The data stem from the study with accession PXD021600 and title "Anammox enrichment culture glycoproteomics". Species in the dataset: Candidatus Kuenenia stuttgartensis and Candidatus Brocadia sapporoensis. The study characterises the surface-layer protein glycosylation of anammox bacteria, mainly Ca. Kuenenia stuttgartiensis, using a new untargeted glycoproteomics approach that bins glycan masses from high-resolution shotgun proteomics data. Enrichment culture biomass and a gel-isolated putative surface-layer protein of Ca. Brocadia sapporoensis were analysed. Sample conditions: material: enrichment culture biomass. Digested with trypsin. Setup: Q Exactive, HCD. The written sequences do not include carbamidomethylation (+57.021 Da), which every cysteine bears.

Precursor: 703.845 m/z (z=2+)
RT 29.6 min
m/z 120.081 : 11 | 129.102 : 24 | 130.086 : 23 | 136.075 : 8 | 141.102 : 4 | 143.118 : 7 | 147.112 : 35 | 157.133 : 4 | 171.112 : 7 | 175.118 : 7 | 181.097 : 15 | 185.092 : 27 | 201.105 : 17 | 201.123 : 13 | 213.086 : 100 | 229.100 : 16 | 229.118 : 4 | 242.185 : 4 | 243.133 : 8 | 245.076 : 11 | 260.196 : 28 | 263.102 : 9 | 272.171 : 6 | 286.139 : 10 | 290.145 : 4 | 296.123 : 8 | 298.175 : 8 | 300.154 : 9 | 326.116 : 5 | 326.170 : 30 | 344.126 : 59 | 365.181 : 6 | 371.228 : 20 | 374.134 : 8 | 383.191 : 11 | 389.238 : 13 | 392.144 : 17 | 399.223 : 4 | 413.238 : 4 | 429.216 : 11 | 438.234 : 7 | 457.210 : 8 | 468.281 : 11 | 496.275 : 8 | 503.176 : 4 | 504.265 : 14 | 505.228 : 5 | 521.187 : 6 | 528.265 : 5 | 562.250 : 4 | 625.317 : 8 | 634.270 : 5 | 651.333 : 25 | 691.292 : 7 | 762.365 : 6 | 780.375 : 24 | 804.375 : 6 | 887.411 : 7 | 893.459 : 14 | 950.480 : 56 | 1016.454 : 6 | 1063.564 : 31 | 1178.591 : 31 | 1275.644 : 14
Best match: MPDLGLEFDEIK 99%
PTMs: none
Intensity explained: 86%
Order not fixed by the main ion series: none
Matched peaks: 147.112 = y1+ +K | 260.196 = y2+ +I | 389.238 = y3+ +E | 504.265 = y4+ +D | 651.333 = y5+ +F | 780.375 = y6+ +E | 893.459 = y7+ +L | 950.480 = y8+ +G | 1063.564 = y9+ +L | 1178.591 = y10+ +D | 1275.644 = y11+ +P | 229.100 = b2+ +MP | 344.126 = b3+ +D | 457.210 = b4+ +L | 129.102 = y1-H2O+ | 130.086 = y1-NH3+ | 242.185 = y2-H2O+ | 371.228 = y3-H2O+ | 762.365 = y6-H2O+ | 326.116 = b3-H2O+ | 201.105 = a2+ | 429.216 = a4+ | 143.118 = int. LG-CO | 171.112 = int. LG | 185.092 = int. PD-CO | 201.123 = int. DL-CO | 213.086 = int. PD | 229.118 = int. DL | 243.133 = int. LE | 245.076 = int. DE | 263.102 = int. FD | 286.139 = int. DLG | 300.154 = int. GLE | 326.170 = int. PDL | 374.134 = int. EFD-H2O | 383.191 = int. PDLG | 392.144 = int. EFD | 399.223 = int. DLGL | 413.238 = int. LGLE | 496.275 = int. PDLGL | 505.228 = int. LEFD | 521.187 = int. EFDE | 625.317 = int. PDLGLE | 120.081 = immonium F